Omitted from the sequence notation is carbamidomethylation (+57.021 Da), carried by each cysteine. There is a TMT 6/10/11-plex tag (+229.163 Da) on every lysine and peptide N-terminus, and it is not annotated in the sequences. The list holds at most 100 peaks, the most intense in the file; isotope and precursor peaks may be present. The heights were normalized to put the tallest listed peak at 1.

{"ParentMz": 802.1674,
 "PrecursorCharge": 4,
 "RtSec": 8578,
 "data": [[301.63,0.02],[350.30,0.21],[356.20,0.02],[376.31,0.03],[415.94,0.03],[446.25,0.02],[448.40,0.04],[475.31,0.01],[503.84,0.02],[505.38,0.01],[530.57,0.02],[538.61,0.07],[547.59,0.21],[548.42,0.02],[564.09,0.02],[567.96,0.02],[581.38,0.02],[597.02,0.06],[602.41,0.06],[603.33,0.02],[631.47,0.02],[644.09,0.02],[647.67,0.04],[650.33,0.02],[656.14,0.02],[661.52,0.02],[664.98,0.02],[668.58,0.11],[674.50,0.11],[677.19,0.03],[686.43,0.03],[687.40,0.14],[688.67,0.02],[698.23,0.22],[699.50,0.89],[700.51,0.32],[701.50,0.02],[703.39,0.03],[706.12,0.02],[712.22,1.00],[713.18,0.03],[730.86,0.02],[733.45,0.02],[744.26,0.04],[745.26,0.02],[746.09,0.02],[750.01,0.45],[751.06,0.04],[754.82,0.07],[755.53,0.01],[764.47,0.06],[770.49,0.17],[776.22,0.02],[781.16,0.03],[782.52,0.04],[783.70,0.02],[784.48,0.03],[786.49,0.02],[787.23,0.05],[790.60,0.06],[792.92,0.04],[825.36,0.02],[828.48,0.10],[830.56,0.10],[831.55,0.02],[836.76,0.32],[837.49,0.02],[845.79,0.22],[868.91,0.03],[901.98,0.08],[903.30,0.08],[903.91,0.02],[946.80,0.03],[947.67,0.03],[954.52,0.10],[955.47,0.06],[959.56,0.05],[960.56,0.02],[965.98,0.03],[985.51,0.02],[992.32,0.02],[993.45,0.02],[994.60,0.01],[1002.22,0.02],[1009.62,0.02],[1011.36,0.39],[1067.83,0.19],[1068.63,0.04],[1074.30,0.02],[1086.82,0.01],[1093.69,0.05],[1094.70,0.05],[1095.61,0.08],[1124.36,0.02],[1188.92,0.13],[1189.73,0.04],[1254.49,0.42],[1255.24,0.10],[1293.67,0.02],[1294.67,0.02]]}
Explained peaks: 350.30 (y4^2) | 376.31 (y1) | 446.25 (b2) | 602.41 (y3) | 603.33 (y3+i) | 699.50 (y4) | 700.51 (y4+i) | 712.22 (b12^2) | 830.56 (y5) | 831.55 (y5+i) | 845.79 (b15^2) | 903.30 (b16^2) | 1011.36 (b18^2) | 1067.83 (b19^2) | 1188.92 (b21^2) | 1254.49 (b22^2)
Peptide candidates:
#1 TDPGTATNHQGLPAVDSEILEMPPEK (prob. 0.99)
PTMs: only the fixed ones; Chemical formula: C133[13C]8H227N33[15N]2O47S; Theoretical neutral mass: 3204.6378 Da; Precursor error: +0.8 ppm; Matched intensity: 50%; Backbone bonds with an ion: 10 of 25; Species: Homo sapiens; Measured neutral mass: 3204.640 Da; Order taken from the database: T1-D2, P3-L12, P13-V15, S17-E18, L20-E21, P24-E25

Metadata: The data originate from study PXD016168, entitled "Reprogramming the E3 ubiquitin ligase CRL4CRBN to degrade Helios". The sample originates from Homo sapiens. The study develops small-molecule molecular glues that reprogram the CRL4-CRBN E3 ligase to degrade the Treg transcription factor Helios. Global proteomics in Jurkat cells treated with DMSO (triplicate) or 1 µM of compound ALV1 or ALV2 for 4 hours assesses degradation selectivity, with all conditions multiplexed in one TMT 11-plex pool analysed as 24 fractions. Sample conditions: run type: fraction series; strain: Jurkat; material: cells; health: T-cell acute lymphoblastic leukemia cell line; time: 4 hours; tmt channels: vehicle (DMSO) x3, ALV1 1 µM, ALV2 1 µM; fraction: 15. Cleavage enzyme: trypsin. Spectra were acquired by CID fragmentation; the instrument was Orbitrap Fusion Lumos. Fragments were measured at unit resolution, so match them within 0.5 m/z.